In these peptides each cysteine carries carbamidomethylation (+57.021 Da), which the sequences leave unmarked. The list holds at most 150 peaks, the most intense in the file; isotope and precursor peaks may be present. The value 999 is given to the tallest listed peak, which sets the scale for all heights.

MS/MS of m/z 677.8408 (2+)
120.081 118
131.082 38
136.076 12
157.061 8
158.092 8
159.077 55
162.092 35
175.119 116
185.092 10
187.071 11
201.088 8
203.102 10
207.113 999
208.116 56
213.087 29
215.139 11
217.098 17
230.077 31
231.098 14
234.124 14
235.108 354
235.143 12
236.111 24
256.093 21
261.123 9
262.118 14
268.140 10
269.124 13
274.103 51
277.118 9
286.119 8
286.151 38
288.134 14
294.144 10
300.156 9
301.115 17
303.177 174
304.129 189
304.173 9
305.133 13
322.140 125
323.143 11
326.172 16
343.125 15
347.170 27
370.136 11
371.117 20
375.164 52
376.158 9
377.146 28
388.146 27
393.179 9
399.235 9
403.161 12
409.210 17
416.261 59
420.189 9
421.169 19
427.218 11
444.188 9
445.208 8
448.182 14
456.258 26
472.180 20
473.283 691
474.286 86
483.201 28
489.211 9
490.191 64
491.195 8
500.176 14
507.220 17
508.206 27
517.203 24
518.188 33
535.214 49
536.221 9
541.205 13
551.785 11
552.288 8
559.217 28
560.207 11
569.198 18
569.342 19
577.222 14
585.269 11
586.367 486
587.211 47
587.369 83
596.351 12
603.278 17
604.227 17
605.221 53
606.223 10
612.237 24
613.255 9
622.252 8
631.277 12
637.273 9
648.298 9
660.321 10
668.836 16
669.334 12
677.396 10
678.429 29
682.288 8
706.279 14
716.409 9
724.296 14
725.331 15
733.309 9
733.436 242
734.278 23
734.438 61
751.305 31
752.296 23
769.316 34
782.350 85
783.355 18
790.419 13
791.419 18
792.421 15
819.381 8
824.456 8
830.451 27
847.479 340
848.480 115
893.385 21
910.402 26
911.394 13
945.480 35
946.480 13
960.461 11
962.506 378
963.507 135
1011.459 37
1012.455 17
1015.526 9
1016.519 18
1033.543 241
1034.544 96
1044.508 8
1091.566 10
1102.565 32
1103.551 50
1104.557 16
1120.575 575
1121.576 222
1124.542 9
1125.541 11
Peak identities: y1 = 175.119 | y2 = 303.177 | y3 = 416.261 | y4 = 473.283 | y5 = 586.367 | y6 = 733.436 | y7 = 847.479 | y8 = 962.506 | y9 = 1033.543 | y10 = 1120.575 | b2 = 235.108 | b3 = 322.140 | b4 = 393.179 | b5 = 508.206 | b6 = 622.252 | b7 = 769.316 | y1-17 = 158.092 | y2-17 = 286.151 | y3-17 = 399.235 | y4-17 = 456.258 | y5-17 = 569.342 | y6-17 = 716.409 | y7-17 = 830.451 | y8-17 = 945.480 | y9-18 = 1015.526 | y9-17 = 1016.519 | y10-18 = 1102.565 | y10-17 = 1103.551 | y10-18^2 = 551.785 | b2-18 = 217.098 | b3-18 = 304.129 | b4-18 = 375.164 | b5-18 = 490.191 | b6-17 = 605.221 | b7-18 = 751.305 | b7-17 = 752.296 | a2 = 207.113 | a3 = 294.144 | precursor-18^2 = 668.836 | internal SA-28 = 131.082 | internal SA = 159.077 | internal AD = 187.071 | internal DN = 230.077 | internal NF-28 = 234.124 | internal SAD-18 = 256.093 | internal NF = 262.118 | internal SAD = 274.103 | internal ADN = 301.115 | internal DNF = 377.146 | internal SADN = 388.146 | internal FSAD = 421.169 | internal ADNF = 448.182 | imm. F = 120.081 | a2 13C = 208.116 | b2 13C = 236.111 | b3-18 13C = 305.133 | b3 13C = 323.143 | y4 13C = 474.286 | b5-18 13C = 491.195 | y10-18^2 13C = 552.288 | y5 13C = 587.369 | b6-17 13C = 606.223 | precursor-18^2 13C = 669.334 | y6 13C = 734.438 | y7 13C = 848.480 | y8-17 13C = 946.480 | y8 13C = 963.507 | y9 13C = 1034.544 | y10-17 13C = 1104.557 | y10 13C = 1121.576
Proposed sequence: SFSADNFIGIQR
Probability correct: 99%
Mods: none
Chemical formula: C60H91N17O19
Monoisotopic mass: 1353.6677 Da
Precursor mass error: -0.5 ppm
Cleavages seen: 10 of 11
Neutral mass: 1353.667 Da
Residues whose order the peaks leave open: S1-F2

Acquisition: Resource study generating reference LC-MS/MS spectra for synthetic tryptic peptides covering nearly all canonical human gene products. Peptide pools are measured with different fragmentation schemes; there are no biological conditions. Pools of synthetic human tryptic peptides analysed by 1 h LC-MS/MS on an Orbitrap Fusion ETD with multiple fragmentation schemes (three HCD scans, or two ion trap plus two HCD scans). Recorded for this sample: run type: standard. The spectra were recorded with HCD fragmentation. The peptides are synthetic standards.